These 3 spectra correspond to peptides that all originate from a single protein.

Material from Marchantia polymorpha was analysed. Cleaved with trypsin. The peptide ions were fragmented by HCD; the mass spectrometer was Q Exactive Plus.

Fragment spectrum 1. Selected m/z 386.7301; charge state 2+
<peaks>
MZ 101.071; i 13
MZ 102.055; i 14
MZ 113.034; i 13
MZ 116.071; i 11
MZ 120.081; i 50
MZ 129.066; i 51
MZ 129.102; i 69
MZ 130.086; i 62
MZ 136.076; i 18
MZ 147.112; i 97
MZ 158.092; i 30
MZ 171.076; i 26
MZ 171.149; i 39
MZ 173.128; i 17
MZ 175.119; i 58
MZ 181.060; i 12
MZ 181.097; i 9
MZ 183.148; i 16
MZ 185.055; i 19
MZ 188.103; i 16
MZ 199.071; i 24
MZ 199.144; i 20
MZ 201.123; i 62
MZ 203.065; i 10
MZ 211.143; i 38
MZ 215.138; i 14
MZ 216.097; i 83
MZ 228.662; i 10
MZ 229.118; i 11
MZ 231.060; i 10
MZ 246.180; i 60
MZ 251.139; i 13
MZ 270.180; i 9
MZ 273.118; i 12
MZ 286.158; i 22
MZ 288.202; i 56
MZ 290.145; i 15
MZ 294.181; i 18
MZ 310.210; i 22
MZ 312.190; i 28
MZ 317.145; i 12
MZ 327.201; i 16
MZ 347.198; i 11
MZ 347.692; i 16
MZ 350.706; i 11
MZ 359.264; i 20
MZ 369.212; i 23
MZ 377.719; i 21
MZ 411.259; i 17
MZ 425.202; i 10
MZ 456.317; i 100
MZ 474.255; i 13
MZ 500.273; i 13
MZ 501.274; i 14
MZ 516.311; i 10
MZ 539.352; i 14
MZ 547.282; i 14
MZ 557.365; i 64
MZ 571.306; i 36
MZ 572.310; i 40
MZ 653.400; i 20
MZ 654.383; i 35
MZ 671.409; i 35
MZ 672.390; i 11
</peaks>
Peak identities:
147.112 y_1 +K
246.180 y_2 +V
359.264 y_3 +L
456.317 y_4 +P
228.662 y_4^2
557.365 y_5 +T
671.409 y_6 +N
216.097 b_2 +TN
317.145 b_3 +T
129.102 y_1-H2O
130.086 y_1-NH3
539.352 y_5-H2O
270.180 y_5-H2O^2
653.400 y_6-H2O
654.383 y_6-NH3
327.201 y_6-H2O^2
199.071 b_2-NH3
188.103 a_2
294.181 int. TPL-H2O
310.210 int. PLV
312.190 int. TPL
411.259 int. TPLV
What it could be:
* TNTPLVK	firm, 99%

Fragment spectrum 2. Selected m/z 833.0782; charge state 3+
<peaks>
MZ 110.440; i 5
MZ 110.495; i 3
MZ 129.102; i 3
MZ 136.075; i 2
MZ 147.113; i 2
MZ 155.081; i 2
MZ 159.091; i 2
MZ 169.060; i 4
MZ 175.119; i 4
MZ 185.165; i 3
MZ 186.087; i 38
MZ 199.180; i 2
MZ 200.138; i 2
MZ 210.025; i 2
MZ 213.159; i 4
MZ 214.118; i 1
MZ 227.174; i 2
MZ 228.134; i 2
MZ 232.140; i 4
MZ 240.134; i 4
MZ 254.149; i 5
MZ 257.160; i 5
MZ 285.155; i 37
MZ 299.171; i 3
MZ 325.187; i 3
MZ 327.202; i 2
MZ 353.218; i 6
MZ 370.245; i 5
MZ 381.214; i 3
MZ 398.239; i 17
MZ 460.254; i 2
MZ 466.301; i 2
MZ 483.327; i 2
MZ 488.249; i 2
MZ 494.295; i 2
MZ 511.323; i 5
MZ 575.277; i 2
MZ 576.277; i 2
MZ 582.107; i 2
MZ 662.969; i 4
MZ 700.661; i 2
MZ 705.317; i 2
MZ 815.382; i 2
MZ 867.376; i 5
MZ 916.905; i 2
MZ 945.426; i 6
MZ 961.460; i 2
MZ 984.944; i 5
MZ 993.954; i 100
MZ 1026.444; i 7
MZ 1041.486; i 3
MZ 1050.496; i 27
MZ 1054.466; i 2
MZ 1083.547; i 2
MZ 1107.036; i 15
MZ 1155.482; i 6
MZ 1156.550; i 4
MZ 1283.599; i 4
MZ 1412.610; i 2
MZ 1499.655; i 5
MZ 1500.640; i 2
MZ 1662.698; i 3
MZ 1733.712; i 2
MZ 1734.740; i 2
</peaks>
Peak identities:
175.119 y_1 +R
232.140 y_2 +G
576.277 y_5 +NTE
705.317 y_6 +E
1026.444 y_9 +GTY
1155.482 y_10 +E
1499.655 y_13 +SEK
867.376 y_15^2 +AY
945.426 y_17^2 +GV
993.954 y_18^2 +P
1050.496 y_19^2 +L
1107.036 y_20^2 +I
186.087 b_2 +AN
285.155 b_3 +V
398.239 b_4 +I
511.323 b_5 +L
984.944 y_18-H2O^2
1041.486 y_19-H2O^2
169.060 b_2-NH3
381.214 b_4-NH3
494.295 b_5-NH3
257.160 a_3
370.245 a_4
483.327 a_5
155.081 int. PG
185.165 int. VI-CO
199.180 int. IL-CO
213.159 int. VI
214.118 int. NV
227.174 int. IL
228.134 int. GVA
254.149 int. PGV
325.187 int. PGVA
327.202 int. NVI
488.249 int. PGVAY
575.277 int. PGVAYS
136.075 imm Y
What it could be:
* ANVILPGVAYSEKEGTYENTEGR	firm, 99%

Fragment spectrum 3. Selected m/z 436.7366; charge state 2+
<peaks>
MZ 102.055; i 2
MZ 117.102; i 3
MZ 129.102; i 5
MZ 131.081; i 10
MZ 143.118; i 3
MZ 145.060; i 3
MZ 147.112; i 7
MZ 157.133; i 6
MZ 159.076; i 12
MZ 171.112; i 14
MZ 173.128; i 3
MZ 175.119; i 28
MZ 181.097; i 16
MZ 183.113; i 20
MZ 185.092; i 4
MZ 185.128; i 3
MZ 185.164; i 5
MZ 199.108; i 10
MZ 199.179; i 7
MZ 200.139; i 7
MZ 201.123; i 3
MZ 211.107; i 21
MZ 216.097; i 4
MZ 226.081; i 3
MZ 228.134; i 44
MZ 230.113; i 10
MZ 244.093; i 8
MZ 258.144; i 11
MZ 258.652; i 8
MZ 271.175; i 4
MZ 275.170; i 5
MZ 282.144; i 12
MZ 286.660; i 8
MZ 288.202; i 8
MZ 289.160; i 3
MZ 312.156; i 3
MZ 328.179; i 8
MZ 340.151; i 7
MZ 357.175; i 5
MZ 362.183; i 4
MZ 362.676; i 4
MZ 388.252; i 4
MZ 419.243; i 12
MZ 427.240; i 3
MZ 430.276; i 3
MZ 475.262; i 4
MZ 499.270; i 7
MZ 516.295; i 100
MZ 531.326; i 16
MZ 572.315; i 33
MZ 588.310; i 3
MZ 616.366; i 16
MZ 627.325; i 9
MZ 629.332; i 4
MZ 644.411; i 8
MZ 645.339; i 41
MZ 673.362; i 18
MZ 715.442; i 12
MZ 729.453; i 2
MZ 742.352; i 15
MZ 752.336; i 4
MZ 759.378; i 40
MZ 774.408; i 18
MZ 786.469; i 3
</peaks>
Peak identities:
175.119 y_1 +R
288.202 y_2 +I
419.243 y_3 +M
516.295 y_4 +P
258.652 y_4^2
645.339 y_5 +E
759.378 y_6 +N
228.134 b_2 +LN
357.175 b_3 +E
271.175 y_2-NH3
499.270 y_4-NH3
627.325 y_5-H2O
742.352 y_6-NH3
211.107 b_2-NH3
340.151 b_3-NH3
200.139 a_2
216.097 int. NE-CO
226.081 int. NE-H2O
244.093 int. NE
102.055 imm E
What it could be:
* LNEPMIR	firm, 99%

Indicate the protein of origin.
NADH dehydrogenase [ubiquinone] iron-sulfur protein 1, mitochondrial (AXG93_2423s1290, A0A176VNQ2).

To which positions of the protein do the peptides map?
TNTPLVK (190-196), LNEPMIR (388-394), ANVILPGVAYSEKEGTYENTEGR (661-683).

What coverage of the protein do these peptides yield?
5% of the protein: 37 of 793 residues.